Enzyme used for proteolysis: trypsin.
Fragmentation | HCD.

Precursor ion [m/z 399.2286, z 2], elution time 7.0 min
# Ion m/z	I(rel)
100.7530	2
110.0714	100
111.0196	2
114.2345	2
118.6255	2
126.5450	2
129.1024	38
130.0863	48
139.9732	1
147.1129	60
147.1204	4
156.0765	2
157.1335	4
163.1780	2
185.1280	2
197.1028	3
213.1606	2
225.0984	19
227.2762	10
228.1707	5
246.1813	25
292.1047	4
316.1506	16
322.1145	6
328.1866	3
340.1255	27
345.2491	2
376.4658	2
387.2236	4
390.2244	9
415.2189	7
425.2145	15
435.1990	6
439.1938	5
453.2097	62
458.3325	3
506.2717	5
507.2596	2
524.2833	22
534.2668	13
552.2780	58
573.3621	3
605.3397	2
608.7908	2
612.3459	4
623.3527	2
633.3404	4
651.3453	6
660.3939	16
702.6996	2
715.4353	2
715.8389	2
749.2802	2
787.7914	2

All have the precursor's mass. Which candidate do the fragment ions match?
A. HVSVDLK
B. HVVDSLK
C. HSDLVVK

Final answer: C, HSDLVVK.

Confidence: very strong, 99%
Fragment ions: 110.0714 is imm. H, 129.1024 is y1-H2O, 130.0863 is y1-NH3, 147.1129 is y1, 197.1028 is a2, 213.1606 is LV internal, 225.0984 is b2, 228.1707 is y2-H2O, 246.1813 is y2, 316.1506 is SDL internal, 322.1145 is b3-H2O, 328.1866 is DLV internal, 340.1255 is b3, 345.2491 is y3, 390.2244 is precursor-H2O 2+, 415.2189 is SDLV internal, 425.2145 is a4, 435.1990 is b4-H2O, 453.2097 is b4, 458.3325 is y4, 524.2833 is a5, 534.2668 is b5-H2O, 552.2780 is b5, 573.3621 is y5, 623.3527 is a6, 633.3404 is b6-H2O, 651.3453 is b6, 660.3939 is y6